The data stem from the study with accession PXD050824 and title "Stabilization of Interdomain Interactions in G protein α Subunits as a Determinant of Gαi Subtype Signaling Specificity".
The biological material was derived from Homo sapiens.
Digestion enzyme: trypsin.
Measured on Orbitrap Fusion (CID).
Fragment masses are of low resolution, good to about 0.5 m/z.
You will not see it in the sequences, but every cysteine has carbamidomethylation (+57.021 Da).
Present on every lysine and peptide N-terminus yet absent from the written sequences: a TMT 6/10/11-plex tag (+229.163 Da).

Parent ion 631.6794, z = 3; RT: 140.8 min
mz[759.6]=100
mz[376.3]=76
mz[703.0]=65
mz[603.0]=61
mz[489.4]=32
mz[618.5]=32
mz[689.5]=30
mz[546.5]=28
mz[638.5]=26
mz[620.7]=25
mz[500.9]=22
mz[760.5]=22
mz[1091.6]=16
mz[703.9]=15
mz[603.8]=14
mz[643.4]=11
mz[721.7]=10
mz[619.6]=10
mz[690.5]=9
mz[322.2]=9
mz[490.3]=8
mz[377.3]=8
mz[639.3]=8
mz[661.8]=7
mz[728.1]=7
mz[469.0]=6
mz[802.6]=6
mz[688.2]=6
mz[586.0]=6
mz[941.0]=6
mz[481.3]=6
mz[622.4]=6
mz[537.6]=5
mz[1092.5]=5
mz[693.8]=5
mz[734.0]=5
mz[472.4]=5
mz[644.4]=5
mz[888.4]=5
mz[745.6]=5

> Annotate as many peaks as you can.
376.3 = y1 +K; 489.4 = y2 +I; 618.5 = y3 +E; 689.5 = y4 +A; 802.6 = y5 +I; 1091.6 = b7; 546.5 = b7^2; 603.0 = b8^2 +I; 638.5 = b9^2 +A; 703.0 = b10^2 +E; 759.6 = b11^2 +I; 472.4 = y2-17; 693.8 = b10-18^2; 377.3 = y1 13C; 490.3 = y2 13C; 619.6 = y3 13C; 690.5 = y4 13C; 1092.5 = b7 13C

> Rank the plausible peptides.
DLNMDCIIAEIK
Confidence: 99%

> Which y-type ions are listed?
y1, y2, y3, y4 and y5.

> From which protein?
Keratin, type II cuticular Hb5 (KRT85, P78386), residues 285 to 296 (shared; other genes: 2).

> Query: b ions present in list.
b7, b8, b9, b10 and b11.

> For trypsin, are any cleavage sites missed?
No missed sites.